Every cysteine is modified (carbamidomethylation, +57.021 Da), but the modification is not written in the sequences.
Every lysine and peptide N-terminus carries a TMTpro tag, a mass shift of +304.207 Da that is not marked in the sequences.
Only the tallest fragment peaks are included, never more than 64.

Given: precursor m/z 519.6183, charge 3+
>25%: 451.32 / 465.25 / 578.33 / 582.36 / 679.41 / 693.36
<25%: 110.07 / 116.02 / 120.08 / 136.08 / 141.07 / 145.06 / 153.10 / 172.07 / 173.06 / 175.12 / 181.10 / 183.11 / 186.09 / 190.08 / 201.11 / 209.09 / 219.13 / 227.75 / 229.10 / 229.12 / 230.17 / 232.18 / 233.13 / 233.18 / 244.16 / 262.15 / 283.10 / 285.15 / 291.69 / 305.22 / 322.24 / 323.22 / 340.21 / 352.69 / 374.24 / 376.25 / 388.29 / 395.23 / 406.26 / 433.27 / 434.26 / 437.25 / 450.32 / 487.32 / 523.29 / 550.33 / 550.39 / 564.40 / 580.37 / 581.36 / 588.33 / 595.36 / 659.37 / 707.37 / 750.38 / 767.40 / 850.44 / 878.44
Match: CLDGQPMK 0.99
Calculated monoisotopic mass: 1555.8348 Da; Precursor mass error: -1.1 ppm; Explained intensity: 68%; Cleavages seen: 7 of 7; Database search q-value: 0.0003; Protein match: Polymerase delta-interacting protein 3 (POLDIP3, Q9BY77); Residues: 338-345; Taxon: Homo sapiens; Observed mass: 1555.833 Da
What each peak is: 451.32 = y1, 582.36 = y2, 291.69 = y2^2+, 679.41 = y3, 340.21 = y3^2+, 465.25 = b1, 578.33 = b2, 693.36 = b3, 750.38 = b4, 878.44 = b5, 437.25 = a1, 550.33 = a2, 850.44 = a5, 145.06 = internal DG-CO, 173.06 = internal DG, 186.09 = internal GQ, 201.11 = internal PM-CO, 229.10 = internal PM, 229.12 = internal LD, 305.22 = cleaved tag

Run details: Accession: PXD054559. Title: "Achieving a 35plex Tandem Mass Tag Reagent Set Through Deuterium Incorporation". The sample under study is from Homo sapiens. The sample: material: cells. Digest: trypsin. Frag. method: HCD.